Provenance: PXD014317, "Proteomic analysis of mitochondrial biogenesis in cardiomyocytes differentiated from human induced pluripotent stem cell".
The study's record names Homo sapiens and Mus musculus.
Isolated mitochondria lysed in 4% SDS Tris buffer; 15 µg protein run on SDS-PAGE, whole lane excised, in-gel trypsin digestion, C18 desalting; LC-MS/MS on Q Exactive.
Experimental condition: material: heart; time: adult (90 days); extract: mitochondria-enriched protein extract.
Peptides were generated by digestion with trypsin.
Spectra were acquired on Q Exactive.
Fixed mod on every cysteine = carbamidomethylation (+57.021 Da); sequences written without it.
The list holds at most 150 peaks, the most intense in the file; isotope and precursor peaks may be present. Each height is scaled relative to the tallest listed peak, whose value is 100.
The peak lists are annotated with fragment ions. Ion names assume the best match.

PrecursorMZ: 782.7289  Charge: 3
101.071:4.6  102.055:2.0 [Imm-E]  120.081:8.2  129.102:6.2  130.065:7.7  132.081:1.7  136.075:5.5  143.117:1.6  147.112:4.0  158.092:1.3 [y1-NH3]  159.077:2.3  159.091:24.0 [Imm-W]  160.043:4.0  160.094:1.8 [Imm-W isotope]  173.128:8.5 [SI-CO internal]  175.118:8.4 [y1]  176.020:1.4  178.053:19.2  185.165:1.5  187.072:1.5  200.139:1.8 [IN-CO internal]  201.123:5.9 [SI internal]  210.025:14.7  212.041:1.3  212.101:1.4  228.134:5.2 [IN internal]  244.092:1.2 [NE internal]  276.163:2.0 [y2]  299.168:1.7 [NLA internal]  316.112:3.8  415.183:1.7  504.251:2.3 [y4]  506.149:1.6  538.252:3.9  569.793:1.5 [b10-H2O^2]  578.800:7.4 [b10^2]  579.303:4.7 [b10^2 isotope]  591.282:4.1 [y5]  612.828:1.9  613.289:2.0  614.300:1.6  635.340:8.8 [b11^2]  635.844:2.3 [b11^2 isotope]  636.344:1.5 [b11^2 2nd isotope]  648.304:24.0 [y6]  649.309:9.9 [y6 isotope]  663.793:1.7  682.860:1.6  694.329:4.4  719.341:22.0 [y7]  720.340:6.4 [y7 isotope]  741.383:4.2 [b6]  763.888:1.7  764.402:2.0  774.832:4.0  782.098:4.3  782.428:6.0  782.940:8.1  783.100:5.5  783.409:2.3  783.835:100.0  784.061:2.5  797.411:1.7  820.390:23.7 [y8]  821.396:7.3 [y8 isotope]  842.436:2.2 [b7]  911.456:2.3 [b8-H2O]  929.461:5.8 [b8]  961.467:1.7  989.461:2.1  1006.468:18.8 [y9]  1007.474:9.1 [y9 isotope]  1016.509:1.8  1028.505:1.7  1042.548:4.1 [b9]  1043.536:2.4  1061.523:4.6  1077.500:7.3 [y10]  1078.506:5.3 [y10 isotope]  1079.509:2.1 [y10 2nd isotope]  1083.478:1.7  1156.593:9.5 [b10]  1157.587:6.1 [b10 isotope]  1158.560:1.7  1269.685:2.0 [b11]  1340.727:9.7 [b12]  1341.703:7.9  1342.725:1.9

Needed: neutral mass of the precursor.
2345.165 Da, which is the difference m/z − 1.00728 multiplied by 3.

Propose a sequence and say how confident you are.
VNERIETSINLAWTAGSNNTR
Estimated confidence: very strong
Other contenders: none

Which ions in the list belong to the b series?
b6, b7, b8, b9, b10, b11 and b12.